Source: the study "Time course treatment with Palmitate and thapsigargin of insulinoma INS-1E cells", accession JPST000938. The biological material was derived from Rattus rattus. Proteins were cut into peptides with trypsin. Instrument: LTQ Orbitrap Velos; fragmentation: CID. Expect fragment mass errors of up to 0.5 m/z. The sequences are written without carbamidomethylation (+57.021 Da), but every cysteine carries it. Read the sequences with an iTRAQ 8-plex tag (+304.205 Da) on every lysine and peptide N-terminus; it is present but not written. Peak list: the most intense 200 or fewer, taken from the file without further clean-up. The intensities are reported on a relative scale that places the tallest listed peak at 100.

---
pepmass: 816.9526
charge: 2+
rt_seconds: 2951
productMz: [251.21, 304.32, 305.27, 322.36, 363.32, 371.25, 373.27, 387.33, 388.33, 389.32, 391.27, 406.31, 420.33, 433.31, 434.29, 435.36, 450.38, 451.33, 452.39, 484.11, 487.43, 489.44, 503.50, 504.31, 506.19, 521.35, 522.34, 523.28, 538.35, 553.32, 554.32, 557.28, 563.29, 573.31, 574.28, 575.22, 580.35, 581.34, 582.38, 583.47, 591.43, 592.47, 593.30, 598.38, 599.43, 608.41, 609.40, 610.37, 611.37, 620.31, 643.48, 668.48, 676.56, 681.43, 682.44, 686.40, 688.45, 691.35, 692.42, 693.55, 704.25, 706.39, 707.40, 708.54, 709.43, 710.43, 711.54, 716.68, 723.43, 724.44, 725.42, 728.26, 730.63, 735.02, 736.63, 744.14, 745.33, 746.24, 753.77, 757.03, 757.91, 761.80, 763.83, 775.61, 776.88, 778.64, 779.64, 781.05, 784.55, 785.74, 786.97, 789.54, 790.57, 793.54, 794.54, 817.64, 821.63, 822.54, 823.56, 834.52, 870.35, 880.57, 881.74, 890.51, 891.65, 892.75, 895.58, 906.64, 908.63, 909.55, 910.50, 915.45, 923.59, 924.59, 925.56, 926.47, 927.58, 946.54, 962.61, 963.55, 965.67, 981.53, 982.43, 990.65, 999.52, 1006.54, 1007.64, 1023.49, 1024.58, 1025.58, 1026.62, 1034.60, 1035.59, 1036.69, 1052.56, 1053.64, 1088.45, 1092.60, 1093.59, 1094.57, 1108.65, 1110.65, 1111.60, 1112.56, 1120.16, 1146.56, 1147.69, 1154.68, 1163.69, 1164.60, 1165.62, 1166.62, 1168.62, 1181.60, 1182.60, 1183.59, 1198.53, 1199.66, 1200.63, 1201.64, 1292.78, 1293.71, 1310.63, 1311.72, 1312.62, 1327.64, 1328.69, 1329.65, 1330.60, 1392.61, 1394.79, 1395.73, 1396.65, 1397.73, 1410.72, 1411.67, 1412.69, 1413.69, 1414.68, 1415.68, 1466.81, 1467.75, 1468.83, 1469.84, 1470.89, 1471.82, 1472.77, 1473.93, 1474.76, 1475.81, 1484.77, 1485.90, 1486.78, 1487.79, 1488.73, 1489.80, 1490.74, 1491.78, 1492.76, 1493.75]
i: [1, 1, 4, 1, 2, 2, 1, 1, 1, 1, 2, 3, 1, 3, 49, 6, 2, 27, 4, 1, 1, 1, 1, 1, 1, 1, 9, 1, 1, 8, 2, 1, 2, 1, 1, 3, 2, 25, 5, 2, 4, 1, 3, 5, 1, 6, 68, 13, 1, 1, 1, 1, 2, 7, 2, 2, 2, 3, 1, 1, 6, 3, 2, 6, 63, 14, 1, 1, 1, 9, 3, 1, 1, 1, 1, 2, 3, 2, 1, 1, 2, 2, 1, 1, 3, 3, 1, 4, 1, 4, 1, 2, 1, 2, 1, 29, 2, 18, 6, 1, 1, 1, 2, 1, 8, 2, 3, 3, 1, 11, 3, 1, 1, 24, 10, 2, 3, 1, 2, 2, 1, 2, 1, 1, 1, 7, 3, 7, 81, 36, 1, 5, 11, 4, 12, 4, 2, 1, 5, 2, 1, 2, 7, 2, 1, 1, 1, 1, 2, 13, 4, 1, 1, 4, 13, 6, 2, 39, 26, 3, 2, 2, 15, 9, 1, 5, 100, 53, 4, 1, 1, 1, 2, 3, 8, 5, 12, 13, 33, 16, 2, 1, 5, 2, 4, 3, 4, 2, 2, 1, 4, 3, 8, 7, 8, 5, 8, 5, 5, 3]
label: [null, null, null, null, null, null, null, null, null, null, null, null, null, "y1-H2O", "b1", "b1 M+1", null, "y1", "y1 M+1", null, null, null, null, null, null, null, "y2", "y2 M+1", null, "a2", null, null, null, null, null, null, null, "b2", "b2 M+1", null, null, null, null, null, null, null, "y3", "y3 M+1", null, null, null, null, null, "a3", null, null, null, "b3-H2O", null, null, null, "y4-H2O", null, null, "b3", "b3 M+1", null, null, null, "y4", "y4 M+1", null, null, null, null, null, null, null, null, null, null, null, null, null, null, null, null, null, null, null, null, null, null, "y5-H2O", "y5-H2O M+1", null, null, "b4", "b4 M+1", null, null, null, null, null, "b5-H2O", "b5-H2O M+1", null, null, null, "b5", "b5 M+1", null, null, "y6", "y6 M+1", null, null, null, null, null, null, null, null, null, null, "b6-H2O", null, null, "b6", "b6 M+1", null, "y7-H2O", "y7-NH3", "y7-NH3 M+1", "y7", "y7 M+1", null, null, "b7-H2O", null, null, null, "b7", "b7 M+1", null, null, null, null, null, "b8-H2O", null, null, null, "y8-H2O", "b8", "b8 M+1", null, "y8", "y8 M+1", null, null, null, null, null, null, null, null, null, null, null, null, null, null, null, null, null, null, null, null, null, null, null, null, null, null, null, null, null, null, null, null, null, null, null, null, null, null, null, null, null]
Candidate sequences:
* EFQLSDSAK	99%
Modifications: only the fixed ones
Chemical formula: C58[13C]14H117N17[15N]2O23
Theoretical neutral mass: 1631.8980 Da
Precursor error: -4.5 ppm
Explained intensity: 53%
From protein: Guanine nucleotide-binding protein subunit alpha-11 (Gna11, Q9JID2)
Order taken from the database: none